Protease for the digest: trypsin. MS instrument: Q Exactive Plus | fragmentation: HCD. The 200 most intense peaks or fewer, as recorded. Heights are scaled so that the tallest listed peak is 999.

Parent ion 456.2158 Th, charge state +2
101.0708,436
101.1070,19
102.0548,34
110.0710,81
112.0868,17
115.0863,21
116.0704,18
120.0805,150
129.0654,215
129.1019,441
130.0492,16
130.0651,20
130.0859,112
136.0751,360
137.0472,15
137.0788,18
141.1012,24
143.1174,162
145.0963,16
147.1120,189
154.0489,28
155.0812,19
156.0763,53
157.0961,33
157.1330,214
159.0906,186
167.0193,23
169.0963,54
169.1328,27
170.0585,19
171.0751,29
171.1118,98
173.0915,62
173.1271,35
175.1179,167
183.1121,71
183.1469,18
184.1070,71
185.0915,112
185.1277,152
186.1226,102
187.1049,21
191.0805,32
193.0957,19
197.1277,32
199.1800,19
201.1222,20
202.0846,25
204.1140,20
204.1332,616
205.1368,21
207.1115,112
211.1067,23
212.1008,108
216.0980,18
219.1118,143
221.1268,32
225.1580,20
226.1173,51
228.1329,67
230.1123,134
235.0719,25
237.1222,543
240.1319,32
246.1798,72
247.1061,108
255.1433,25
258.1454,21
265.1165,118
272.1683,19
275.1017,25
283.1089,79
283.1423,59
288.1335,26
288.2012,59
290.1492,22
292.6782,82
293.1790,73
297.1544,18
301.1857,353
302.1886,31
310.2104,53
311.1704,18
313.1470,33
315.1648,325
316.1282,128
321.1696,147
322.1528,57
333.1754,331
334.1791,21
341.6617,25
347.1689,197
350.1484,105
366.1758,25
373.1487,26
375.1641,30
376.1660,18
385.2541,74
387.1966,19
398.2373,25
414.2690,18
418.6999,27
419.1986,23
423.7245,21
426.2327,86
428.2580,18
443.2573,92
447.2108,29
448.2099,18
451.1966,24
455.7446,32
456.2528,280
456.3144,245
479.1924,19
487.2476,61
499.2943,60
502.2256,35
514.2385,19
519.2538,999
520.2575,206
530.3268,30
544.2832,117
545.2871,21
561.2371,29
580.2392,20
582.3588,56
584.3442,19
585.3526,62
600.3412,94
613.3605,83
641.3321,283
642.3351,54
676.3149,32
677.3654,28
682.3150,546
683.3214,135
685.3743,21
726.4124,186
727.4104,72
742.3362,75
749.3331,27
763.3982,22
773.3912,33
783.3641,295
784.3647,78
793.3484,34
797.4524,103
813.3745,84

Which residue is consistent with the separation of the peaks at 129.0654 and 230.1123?
They sit 101.0469 apart, and that matches threonine (T) (residue mass 101.0477).

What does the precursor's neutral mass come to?
910.417 Da, which is the difference m/z − 1.00728 multiplied by 2.

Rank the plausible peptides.
GATYWEGK (confidence 0.99)

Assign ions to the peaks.
mz,ion
101.0708,a2
101.1070,K immonium
102.0548,E immonium
129.0654,b2
129.1019,y1-H2O
130.0859,y1-NH3
136.0751,Y immonium
137.0788,Y immonium isotope
145.0963,internal AT-CO
147.1120,y1
155.0812,internal AT-H2O
159.0906,W immonium
173.0915,internal AT
186.1226,y2-H2O
187.1049,y2-NH3
204.1332,y2
205.1368,y2 isotope
212.1008,b3-H2O
230.1123,b3
237.1222,internal TY-CO
247.1061,internal TY-H2O
265.1165,internal TY
288.1335,internal WE-CO
315.1648,y3-H2O
316.1282,internal WE
322.1528,internal YW-CO
333.1754,y3
334.1791,y3 isotope
341.6617,y5²⁺
350.1484,internal YW
373.1487,internal WEG
375.1641,b4-H2O
418.6999,y7-H2O²⁺
419.1986,y7-H2O²⁺ isotope
447.2108,parent-H2O²⁺
451.1966,internal TYW
479.1924,internal YWE
502.2256,y4-NH3
519.2538,y4
520.2575,y4 isotope
561.2371,b5-H2O
580.2392,internal TYWE
682.3150,y5
683.3214,y5 isotope
783.3641,y6
784.3647,y6 isotope

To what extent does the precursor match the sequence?
Taking 456.2165 as the calculated m/z, the error equals -1.6 ppm.

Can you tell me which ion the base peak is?
The peak at m/z 519.2538 comes from y4, that is, the last 4 residues (WEGK), charge 1+.

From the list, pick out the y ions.
y1, y2, y3, y4, y5 and y6.

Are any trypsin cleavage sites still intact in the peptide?
No site was missed.